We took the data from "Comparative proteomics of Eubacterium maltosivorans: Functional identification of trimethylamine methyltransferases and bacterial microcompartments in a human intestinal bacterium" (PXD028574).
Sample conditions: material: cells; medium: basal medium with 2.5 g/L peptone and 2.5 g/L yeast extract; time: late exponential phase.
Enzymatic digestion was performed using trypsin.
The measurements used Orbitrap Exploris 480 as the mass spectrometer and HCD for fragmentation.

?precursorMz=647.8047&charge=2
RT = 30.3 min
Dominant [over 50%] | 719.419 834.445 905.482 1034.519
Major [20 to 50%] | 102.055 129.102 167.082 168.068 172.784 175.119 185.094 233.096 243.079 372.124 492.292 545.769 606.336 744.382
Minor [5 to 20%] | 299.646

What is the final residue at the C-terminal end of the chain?
R (arginine).

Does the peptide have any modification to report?
No modification to report.

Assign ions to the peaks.
y1 +R = 175.12; y4 +GFL = 492.29; y5 +N = 606.34; y6 +L = 719.42; y7 +D = 834.45; y8 +A = 905.48; y9 +E = 1034.52; b2-H2O = 243.08; b3-H2O = 372.12; a1 = 102.06; a2 = 233.10

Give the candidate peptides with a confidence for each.
EMEADLNGFLR
Chance of being right: 90%